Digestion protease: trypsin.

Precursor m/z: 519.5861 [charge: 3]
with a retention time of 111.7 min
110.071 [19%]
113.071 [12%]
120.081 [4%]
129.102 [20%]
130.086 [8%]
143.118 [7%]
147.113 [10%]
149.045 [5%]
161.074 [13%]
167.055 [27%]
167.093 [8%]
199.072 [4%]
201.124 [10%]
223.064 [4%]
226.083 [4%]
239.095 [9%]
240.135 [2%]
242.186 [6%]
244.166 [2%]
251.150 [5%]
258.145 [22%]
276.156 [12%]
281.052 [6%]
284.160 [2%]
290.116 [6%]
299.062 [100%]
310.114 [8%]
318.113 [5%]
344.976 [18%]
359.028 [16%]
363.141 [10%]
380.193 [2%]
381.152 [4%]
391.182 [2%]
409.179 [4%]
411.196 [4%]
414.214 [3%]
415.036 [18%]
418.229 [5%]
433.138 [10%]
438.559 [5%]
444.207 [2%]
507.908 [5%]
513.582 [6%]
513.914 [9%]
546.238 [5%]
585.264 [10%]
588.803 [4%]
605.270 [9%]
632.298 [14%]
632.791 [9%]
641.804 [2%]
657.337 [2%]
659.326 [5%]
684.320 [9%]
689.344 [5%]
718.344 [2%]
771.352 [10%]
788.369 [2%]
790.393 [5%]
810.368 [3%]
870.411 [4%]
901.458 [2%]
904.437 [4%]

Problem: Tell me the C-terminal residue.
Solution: That is lysine (K).

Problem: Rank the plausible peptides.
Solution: ENHLEIHVH[Carbamidomethyl]DEK (90%)

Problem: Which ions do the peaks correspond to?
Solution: 110.071 immonium H; 129.102 y1-H2O; 130.086 y1-NH3; 147.113 y1; 226.083 b2-H2O; 258.145 y2-H2O; 276.156 y2; 363.141 b3-H2O; 380.193 internal HLE; 381.152 b3; 391.182 y3; 411.196 y6²⁺; 438.559 y10³⁺; 513.582 parent-H2O³⁺; 513.914 parent-NH3³⁺; 546.238 internal HVH[Carbamidomethyl]D; 585.264 y4; 588.803 y9²⁺; 605.270 b5-H2O; 632.298 b10-H2O²⁺; 632.791 b10-NH3²⁺; 657.337 y10²⁺; 718.344 b6-H2O